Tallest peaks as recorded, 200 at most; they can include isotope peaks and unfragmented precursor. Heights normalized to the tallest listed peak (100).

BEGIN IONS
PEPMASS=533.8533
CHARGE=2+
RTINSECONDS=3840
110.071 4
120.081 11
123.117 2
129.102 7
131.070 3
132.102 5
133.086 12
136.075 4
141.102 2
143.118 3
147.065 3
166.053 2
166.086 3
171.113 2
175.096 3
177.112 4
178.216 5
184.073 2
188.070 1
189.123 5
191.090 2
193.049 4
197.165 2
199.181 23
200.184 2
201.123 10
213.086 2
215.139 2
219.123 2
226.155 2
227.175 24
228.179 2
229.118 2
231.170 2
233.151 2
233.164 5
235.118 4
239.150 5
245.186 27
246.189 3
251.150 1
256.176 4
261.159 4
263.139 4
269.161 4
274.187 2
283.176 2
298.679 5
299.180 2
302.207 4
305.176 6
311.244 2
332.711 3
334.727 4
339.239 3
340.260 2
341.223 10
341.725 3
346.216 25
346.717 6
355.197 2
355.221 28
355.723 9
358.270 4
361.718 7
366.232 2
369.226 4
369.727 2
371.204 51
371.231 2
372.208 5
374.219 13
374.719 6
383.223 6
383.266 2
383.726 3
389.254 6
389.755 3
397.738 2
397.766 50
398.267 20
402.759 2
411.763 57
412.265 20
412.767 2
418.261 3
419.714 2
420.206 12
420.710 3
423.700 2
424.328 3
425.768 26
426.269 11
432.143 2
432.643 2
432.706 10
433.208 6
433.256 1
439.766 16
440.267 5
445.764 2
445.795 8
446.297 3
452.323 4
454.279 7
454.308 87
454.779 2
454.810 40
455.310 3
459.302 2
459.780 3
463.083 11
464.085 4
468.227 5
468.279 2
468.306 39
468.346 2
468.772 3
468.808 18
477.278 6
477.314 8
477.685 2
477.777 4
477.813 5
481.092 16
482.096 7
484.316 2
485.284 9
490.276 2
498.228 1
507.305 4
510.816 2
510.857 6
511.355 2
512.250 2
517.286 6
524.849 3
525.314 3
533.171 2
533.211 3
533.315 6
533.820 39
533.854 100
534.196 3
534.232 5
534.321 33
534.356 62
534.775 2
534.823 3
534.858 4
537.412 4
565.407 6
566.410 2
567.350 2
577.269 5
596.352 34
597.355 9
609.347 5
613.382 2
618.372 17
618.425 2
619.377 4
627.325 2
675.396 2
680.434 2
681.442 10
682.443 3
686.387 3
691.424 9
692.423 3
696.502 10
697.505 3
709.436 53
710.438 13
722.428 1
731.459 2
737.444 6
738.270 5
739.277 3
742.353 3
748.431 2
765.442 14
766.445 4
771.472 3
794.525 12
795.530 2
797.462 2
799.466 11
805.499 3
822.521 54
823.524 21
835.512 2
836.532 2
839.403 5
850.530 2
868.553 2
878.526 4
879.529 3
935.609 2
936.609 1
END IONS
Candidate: VRDPKILLL, 0.99
PTMs: none; Molecular formula: C50H91N13O12; Precursor error: +1.0 ppm; Explained intensity: 42%; Backbone bonds with an ion: 7 of 8; Organism: Homo sapiens; Neutral mass: 1065.692 Da
Annotated peaks: 132.102 y1, 227.175 y2-H2O, 228.179 y2-H2O iso1, 239.150 b2-NH3, 245.186 y2, 246.189 y2 iso1, 256.176 b2, 298.679 b5^2, 299.180 b5^2 iso1, 339.239 int(PKI), 340.260 y3-H2O, 346.216 b6-H2O^2, 346.717 b6-H2O^2 iso1, 355.221 b6^2, 355.723 b6^2 iso1, 358.270 y3, 371.204 b3, 372.208 b3 iso1, 402.759 b7-H2O^2, 411.763 b7^2, 412.265 b7^2 iso1, 412.767 b7^2 iso2, 452.323 int(PKIL), 459.302 b8-H2O^2, 468.306 b8^2, 468.808 b8^2 iso1, 484.316 y8^2, 524.849 precursor-H2O^2, 533.854 precursor^2, 565.407 int(PKILL), 566.410 int(PKILL) iso1, 596.352 b5, 597.355 b5 iso1, 681.442 a6, 682.443 a6 iso1, 691.424 b6-H2O, 692.423 b6-H2O iso1, 696.502 y6, 697.505 y6 iso1, 709.436 b6, 710.438 b6 iso1, 794.525 a7, 795.530 a7 iso1, 805.499 b7-NH3, 822.521 b7, 823.524 b7 iso1, 935.609 b8, 936.609 b8 iso1

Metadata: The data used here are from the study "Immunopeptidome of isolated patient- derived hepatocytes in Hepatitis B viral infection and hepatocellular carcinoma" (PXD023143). This one is from Homo sapiens. Recorded for this sample: extract: HLA-I bound peptides (immunoprecipitation). Keep in mind that nobody digested this sample with a protease before measuring it. Fragmentation was carried out by HCD, with Orbitrap Fusion Lumos as the instrument.